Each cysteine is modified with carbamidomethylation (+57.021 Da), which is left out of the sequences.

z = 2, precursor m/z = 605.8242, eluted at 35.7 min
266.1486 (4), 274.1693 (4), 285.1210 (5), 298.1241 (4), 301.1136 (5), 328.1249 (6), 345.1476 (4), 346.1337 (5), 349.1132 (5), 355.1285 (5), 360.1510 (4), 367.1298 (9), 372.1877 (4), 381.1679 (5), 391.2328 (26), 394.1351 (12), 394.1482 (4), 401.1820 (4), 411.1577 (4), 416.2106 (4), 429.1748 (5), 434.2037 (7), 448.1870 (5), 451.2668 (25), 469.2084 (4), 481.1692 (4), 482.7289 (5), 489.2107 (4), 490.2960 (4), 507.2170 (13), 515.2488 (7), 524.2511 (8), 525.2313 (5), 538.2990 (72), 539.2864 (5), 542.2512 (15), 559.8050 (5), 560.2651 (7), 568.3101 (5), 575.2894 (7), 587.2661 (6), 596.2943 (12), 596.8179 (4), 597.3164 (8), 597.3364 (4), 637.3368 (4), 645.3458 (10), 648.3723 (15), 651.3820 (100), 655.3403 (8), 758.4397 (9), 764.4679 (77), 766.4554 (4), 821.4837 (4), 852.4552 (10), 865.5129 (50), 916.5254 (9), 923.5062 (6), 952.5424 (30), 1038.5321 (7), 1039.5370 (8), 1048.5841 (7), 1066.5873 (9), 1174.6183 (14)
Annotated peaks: y3 +YIR = 451.27; y4 +S = 538.30; y5 +I = 651.38; y6 +L = 764.47; y7 +T = 865.51; y8 +S = 952.54; y9 +N = 1066.59; b4 = 346.13; b6 +TL = 560.27; y9-H2O = 1048.58; y10-H2O++ = 568.31; b4-H2O = 328.12; b5-H2O = 429.17; b6-H2O = 542.25; b7-H2O = 655.34; parent-H2O++ = 596.82; parent-NH3++ = 597.32; internal-NSTL = 416.21
First choice: GSNSTLISYIR 99%
Modified residues: none | Precursor error: -1.2 ppm | Explained intensity: 59% | Bonds covered: 7 of 10 | Source protein: TonB-dependent receptor (CCNA_00338, A0A0H3C5N1) | Location: 90-100 | Precursor neutral mass: 1209.634 Da | Order not shown by the fragments: G1-S2, Y9-R11

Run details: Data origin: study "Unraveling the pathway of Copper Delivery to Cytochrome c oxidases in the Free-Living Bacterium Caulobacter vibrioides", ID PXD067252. Biological source: Caulobacter vibrioides NA1000. Experimental condition: strain: NA1000; material: whole cells. Cleavage enzyme: trypsin. The instrument used was timsTOF Pro.